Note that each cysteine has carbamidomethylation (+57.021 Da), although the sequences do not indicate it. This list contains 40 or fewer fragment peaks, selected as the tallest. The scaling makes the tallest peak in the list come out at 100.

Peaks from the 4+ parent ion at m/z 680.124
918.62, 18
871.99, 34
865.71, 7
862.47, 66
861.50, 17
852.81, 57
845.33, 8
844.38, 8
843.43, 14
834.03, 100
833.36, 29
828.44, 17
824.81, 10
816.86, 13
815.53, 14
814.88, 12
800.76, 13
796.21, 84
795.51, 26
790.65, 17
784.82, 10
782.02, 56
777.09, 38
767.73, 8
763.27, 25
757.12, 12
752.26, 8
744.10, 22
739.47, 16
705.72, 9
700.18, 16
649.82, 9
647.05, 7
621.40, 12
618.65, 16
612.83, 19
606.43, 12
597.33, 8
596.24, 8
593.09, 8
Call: DAVRSGAWKGYTGKPIKSIVNVGIGGS
Estimated confidence: 0.99
Modified residues: none; Chemical formula: C121H197N35O36; Explained intensity: 27%; Bonds covered: 8 of 26; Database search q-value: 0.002; From protein: Glucose-6-phosphate isomerase (pgi1, P78917); Protein positions: 139-165; Precursor neutral mass: 2716.467 Da
Peak assignments:
| m/z | ion |
|---|---|
| 647.05 | b12^2+ |
| 739.47 | b14^2+ |
| 777.09 | b22^3+ |
| 796.21 | b23^3+ |
| 815.53 | y9 |
| 843.43 | b8 |
| 845.33 | y17^2+ |
| 852.81 | b25^3+ |

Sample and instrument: Taxon: Schizosaccharomyces pombe OY26. Sample conditions: strain: oy26; material: whole cell lysate; extract: in-gel digest with AspN. Digestion: Asp-N. MS/MS on LTQ Orbitrap Elite, fragmentation by CID. Low-resolution MS/MS; allow 0.5 m/z on fragment masses.